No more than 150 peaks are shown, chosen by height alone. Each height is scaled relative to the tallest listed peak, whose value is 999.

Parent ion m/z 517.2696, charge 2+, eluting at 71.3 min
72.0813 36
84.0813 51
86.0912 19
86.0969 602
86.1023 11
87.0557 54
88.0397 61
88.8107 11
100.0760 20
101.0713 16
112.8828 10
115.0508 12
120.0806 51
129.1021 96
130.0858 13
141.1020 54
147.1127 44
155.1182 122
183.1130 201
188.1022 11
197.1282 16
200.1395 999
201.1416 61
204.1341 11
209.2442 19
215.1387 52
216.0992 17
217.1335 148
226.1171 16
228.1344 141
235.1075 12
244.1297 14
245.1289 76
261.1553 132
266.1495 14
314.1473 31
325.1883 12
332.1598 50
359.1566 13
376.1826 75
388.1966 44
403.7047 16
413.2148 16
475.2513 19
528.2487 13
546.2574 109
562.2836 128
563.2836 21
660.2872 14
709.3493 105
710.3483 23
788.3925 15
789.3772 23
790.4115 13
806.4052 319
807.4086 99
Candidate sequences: {"NLPFSVDNK": 0.99}
Formula: C46H72N12O15 | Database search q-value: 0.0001 | Residues the ladder does not order: N1-L2
Assignments: 147.1127 y1, 261.1553 y2, 376.1826 y3, 475.2513 y4, 562.2836 y5, 709.3493 y6, 806.4052 y7, 403.7047 y7++, 228.1344 b2, 325.1883 b3, 129.1021 y1-H2O, 130.0858 y1-NH3, 244.1297 y2-NH3, 359.1566 y3-NH3, 788.3925 y7-H2O, 789.3772 y7-NH3, 87.0557 a1, 200.1395 a2, 217.1335 internal PF-CO, 235.1075 internal FS, 245.1289 internal PF, 314.1473 internal PFS-H2O, 332.1598 internal PFS, 546.2574 internal PFSVD, 72.0813 Imm-V, 84.0813 Imm-K-NH3, 86.0969 Imm-L/I, 88.0397 Imm-D, 120.0806 Imm-F, 201.1416 a2 isotope, 563.2836 y5 isotope, 710.3483 y6 isotope, 807.4086 y7 isotope

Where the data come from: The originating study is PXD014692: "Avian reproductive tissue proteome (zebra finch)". Species of origin: Taeniopygia guttata. The study characterises the germline-restricted chromosome (GRC) of the zebra finch and tests whether GRC-linked gene paralogs are translated. Testes from seven males and ovaries from two females were analysed by gel-fractionated shotgun proteomics, searching for peptides specific to GRC-linked versus autosomal paralogs. Proteins were proteolysed with trypsin. Peptides were fragmented with HCD and the spectra were recorded on Q Exactive.